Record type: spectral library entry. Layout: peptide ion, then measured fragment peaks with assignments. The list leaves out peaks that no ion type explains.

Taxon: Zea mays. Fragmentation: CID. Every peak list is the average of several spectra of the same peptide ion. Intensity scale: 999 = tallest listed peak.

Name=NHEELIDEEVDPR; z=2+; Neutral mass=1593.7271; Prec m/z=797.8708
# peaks
252.106|198(b(2))  272.166|999(y(2))  381.146|382(b(3))  509.227|89(int HEEL)  510.185|346(b(4))  615.297|68(y(5))  623.267|246(b(5))  624.260|120(b(5)+i)
719.327|80(b(6)-17)  736.357|458(b(6))  744.344|137(y(6))  789.349|933(precursor-17^2)  851.384|133(b(7))  859.365|430(y(7))  972.440|270(y(8))  980.407|134(b(8))
1085.534|150(y(9))  1323.554|512(b(11))
Conf.: 0.99

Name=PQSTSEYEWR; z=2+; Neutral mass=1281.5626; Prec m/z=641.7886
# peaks
226.114|157(b(2))  285.150|38(a(3))  313.147|96(b(3))  361.190|184(y(2))  490.231|165(y(3))  584.242|178(y(9)-18^2)  593.253|49(y(9)^2)  630.261|54(b(6))
632.775|329(precursor-18^2)  633.266|485(precursor-17^2)  653.296|251(y(4))  782.339|168(y(5))  869.362|306(y(6))  922.367|69(b(8))  970.409|195(y(7))  1057.442|999(y(8))
1168.480|121(y(9)-17)  1185.498|192(y(9))
Conf.: 0.99

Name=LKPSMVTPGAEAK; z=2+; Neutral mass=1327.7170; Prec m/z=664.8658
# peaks
225.153|44(b(2)-17)  242.181|106(b(2))  298.115|27(int PSM-18)  316.125|50(int PSM)  355.151|34(int PGAE)  415.192|92(int PSMV)  426.192|38(int PGAEA)  452.224|29(y(9)^2)
535.261|96(y(11)-18^2)  540.275|31(b(5)-17)  544.267|997(y(11)^2)  554.281|36(y(6)-18)  557.306|25(b(5))  572.292|687(y(6))  599.805|24(y(12)-17^2)  608.314|257(y(12)^2)
613.291|35(int PSMVTP)  656.362|103(b(6))  673.339|477(y(7))  772.410|270(y(8))  903.445|231(y(9))  990.477|289(y(10))  1087.531|999(y(11))  1111.570|26(b(11))
Conf.: 0.99